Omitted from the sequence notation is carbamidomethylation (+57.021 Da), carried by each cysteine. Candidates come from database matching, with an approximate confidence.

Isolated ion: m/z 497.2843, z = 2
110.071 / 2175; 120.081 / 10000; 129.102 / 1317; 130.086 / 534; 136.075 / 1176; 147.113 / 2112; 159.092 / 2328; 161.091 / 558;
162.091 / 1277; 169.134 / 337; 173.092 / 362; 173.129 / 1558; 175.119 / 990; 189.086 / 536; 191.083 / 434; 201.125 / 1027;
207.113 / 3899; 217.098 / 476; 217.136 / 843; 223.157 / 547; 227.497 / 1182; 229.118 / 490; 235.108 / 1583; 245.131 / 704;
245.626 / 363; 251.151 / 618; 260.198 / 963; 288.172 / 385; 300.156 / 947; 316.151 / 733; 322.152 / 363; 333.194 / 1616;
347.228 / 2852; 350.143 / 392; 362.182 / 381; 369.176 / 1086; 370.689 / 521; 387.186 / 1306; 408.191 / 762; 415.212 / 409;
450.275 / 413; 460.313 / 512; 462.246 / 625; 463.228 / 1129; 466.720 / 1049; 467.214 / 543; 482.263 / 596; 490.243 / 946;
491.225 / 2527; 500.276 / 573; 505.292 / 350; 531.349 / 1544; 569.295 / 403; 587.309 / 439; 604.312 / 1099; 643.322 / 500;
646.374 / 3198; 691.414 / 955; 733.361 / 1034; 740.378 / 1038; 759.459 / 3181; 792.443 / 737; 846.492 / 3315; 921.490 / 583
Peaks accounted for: 120.081 -> F immonium, 207.113 -> a2, 846.492 -> y8, 646.374 -> y6, 759.459 -> y7, 347.228 -> y3, 147.113 -> y1, 235.108 -> b2, 173.129 -> internal-SL-CO, 531.349 -> y5, 129.102 -> y1-H2O, 387.186 -> internal-SLDA, 201.125 -> internal-SL, 260.198 -> y2, 300.156 -> internal-LDA, 316.151 -> internal-SLD, 130.086 -> y1-NH3, 460.313 -> y4, 229.118 -> internal-LD, 217.098 -> b2-H2O
Match: FSLDAISLK (confidence 0.99)
Modified residues: none
Theoretical neutral mass: 992.5542 Da
Precursor error: -0.2 ppm
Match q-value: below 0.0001
Source protein: Dynein light intermediate chain (DYNC1LI1, A0AAA9T781)
Residues: 134-142
Organism: Bos taurus
Residues the ladder does not order: none

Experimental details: The sample was prepared from Bos taurus. Recorded for this sample: strain: Holstein; material: rumen epithelium. Peptides were generated by digestion with trypsin. Fragmentation: HCD; instrument: Q Exactive HF.